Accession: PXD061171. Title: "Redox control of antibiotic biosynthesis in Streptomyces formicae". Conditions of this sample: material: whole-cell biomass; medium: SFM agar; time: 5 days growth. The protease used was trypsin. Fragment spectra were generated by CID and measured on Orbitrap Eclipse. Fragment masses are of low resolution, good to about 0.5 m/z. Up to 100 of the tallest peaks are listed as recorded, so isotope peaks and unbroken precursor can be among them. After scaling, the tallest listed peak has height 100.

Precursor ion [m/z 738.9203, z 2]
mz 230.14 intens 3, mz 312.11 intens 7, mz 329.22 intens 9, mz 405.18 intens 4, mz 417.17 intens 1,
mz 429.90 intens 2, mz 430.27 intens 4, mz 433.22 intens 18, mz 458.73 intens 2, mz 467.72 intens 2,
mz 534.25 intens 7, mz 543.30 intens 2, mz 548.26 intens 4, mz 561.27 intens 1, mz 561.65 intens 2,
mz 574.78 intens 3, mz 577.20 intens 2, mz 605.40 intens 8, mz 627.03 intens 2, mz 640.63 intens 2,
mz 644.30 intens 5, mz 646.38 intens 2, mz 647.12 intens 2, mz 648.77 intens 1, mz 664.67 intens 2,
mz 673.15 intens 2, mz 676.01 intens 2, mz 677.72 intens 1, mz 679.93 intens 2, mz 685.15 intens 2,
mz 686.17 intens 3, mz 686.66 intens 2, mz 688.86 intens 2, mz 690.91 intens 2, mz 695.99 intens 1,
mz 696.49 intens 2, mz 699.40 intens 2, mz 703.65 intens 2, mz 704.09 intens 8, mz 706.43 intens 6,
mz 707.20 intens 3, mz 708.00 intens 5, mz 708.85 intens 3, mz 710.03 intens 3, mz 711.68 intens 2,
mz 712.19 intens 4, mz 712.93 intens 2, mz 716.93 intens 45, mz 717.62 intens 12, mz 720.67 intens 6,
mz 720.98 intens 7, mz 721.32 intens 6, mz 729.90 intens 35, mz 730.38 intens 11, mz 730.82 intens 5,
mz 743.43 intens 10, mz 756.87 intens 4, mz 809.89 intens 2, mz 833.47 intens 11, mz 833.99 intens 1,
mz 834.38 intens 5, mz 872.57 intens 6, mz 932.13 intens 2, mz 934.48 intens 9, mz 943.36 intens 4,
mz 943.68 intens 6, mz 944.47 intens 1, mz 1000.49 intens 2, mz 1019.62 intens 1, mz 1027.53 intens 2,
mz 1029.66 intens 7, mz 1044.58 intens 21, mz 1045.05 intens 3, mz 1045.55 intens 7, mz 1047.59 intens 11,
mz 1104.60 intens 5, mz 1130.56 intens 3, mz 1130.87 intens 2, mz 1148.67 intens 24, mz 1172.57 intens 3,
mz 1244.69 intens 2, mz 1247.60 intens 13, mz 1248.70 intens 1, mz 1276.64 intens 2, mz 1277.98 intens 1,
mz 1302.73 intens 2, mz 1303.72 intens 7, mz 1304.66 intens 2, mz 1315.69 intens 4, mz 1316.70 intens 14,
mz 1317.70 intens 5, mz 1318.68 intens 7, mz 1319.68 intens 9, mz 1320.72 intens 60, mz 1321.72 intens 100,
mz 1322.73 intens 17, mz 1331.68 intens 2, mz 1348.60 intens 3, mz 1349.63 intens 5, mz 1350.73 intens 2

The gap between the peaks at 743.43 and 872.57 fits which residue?
The residue matching the gap of 129.14 is glutamate (E), residue mass 129.04.

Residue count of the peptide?
11 residues.

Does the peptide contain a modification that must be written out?
Modified: yes (a TMTpro tag on the N-terminus).

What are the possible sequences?
[+304.2071]-QTAEVTLTPGR, probability 99%

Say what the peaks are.
312.11 = y3-NH3 | 329.22 = y3 | 405.18 = a1 | 430.27 = y4 | 433.22 = b1 | 534.25 = b2 | 543.30 = y5 | 605.40 = b3 | 644.30 = y6 | 706.43 = a4 | 729.90 = prec-H2O++ | 743.43 = y7 | 833.47 = b5 | 872.57 = y8 | 934.48 = b6 | 1027.53 = y10-NH3 | 1029.66 = b7-H2O | 1044.58 = y10 | 1047.59 = b7 | 1130.56 = b8-H2O | 1148.67 = b8 | 1302.73 = b10